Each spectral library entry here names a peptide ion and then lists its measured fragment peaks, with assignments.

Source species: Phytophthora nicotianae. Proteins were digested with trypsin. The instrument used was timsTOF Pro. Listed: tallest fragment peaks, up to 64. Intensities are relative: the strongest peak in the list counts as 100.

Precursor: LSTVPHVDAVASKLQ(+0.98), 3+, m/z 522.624
334.180 ... 2
380.117 ... 3
405.209 ... 3
476.269 ... 5 y4
495.791 ... 3
495.874 ... 2
501.279 ... 3 b10-H2O^2
520.266 ... 3
529.299 ... 4 y5-H2O
534.308 ... 2
534.791 ... 5 y10^2
547.316 ... 9 y5
553.306 ... 3
574.312 ... 6 y11-H2O^2
575.296 ... 3
619.314 ... 7
621.345 ... 2
624.338 ... 2 y12-NH3^2
636.354 ... 3
644.357 ... 3 b13-H2O^2
646.382 ... 8 y6
649.849 ... 3
654.377 ... 4
688.385 ... 2
690.360 ... 7
700.368 ... 9
720.367 ... 5
732.383 ... 3
759.091 ... 2
777.375 ... 7
784.457 ... 2
801.530 ... 2
832.453 ... 11 y8
878.434 ... 2
890.474 ... 4
905.470 ... 9
920.486 ... 3 b9
931.510 ... 13 y9
933.529 ... 3
959.490 ... 2
977.512 ... 7
1018.572 ... 5
1046.530 ... 4
1068.571 ... 2 y10
1091.609 ... 2
1105.601 ... 2
1156.612 ... 3
1165.619 ... 100 y11
1192.652 ... 2
1218.728 ... 3
1264.694 ... 14 y12
1305.718 ... 12 b13
1347.725 ... 5 y13-H2O
1360.698 ... 3
1365.738 ... 67 y13
1403.736 ... 4
1416.750 ... 18
1422.764 ... 2
1433.824 ... 16
1437.835 ... 2
1452.770 ... 97 y14
1529.832 ... 11
1548.885 ... 5
1567.887 ... 4
Confidence: 0.99

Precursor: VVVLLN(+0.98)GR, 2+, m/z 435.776
232.141 ... 4 y2
298.213 ... 2 b3
330.135 ... 2
347.171 ... 10 y3
397.292 ... 1
411.299 ... 2 b4
421.557 ... 2
460.254 ... 24 y4
573.338 ... 44 y5
627.991 ... 1
636.321 ... 1
644.382 ... 2
654.397 ... 2
672.405 ... 100 y6
757.455 ... 3
758.380 ... 2
771.474 ... 10 y7
Confidence: 0.99